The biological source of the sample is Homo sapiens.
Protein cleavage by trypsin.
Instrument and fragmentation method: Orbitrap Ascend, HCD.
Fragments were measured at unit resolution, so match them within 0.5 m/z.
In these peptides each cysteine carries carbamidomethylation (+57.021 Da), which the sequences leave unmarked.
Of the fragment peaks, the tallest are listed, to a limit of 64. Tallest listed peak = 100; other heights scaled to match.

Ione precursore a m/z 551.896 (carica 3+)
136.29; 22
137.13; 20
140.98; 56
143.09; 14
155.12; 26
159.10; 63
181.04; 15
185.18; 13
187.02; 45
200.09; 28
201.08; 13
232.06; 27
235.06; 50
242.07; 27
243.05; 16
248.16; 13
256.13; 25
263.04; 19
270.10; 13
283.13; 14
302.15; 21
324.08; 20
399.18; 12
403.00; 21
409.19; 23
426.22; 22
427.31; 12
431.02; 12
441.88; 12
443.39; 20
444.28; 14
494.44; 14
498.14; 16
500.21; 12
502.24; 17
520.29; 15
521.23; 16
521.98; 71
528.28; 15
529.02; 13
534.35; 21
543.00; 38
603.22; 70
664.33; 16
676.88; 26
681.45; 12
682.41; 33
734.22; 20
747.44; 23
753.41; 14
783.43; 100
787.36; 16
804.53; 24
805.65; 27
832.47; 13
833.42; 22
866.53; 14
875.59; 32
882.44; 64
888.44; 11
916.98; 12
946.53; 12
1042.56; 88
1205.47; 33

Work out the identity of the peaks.
155.12 y1 +K(+8), 256.13 y2 +T, 682.41 y5 +CHE, 783.43 y6 +T, 882.44 y7 +V, 441.88 y7^2+, 1042.56 y8 +C, 521.98 y8^2+, 1205.47 y9 +Y, 603.22 y9^2+, 676.88 y10^2+ +F, 734.22 y11^2+ +D, 187.02 b2 +GE, 302.15 b3 +D, 664.33 y5-18, 159.10 a2, 136.29 immonium Y

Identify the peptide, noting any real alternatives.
{"GEDFYCVTCHETK(+8)": "near certain"}

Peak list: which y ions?
y1, y2, y5, y6, y7, y8, y9, y10 and y11.